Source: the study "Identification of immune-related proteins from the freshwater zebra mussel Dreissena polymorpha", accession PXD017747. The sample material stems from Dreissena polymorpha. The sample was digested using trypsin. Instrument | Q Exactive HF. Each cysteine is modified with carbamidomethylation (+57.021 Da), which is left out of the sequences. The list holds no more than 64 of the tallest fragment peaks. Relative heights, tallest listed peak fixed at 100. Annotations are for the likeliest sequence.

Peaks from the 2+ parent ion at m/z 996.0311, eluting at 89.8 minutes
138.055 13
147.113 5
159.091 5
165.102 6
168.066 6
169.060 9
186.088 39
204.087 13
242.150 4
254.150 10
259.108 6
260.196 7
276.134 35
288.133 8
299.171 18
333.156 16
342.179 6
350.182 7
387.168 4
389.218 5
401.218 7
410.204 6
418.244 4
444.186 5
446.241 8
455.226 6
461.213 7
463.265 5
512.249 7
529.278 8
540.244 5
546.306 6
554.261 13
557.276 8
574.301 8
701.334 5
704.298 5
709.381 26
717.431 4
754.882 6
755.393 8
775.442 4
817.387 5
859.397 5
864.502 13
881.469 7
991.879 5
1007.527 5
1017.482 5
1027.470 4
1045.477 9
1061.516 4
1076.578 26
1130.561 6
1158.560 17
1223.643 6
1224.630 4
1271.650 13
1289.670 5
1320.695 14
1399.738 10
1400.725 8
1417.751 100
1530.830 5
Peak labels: 147.113 y1, 159.091 Imm-W, 169.060 b2-NH3, 186.088 b2, 242.150 internal QL, 260.196 y2, 276.134 internal QF, 288.133 internal TW, 333.156 b3, 342.179 internal PPF, 389.218 internal FQL, 401.218 internal TWI, 444.186 b4-NH3, 461.213 b4, 546.306 a5, 554.261 internal PPFPD, 557.276 b5-NH3, 574.301 b5, 701.334 internal PPFPDF, 709.381 y12++, 717.431 y6, 864.502 y7, 1076.578 y9, 1223.643 y10, 1320.695 y11, 1399.738 y12-H2O, 1400.725 y12-NH3, 1417.751 y12, 1530.830 y13
Assignment: GQFQLPPFPDFGTWIIK, probability 90%
Modified residues: none | Theoretical neutral mass: 1990.0353 Da | Share of listed intensity explained: 62% | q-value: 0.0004 | Protein's organism: Dreissena polymorpha | Neutral mass: 1990.048 Da | Order not fixed by the main ion series: G1-Q2, P9-D10, G12-I15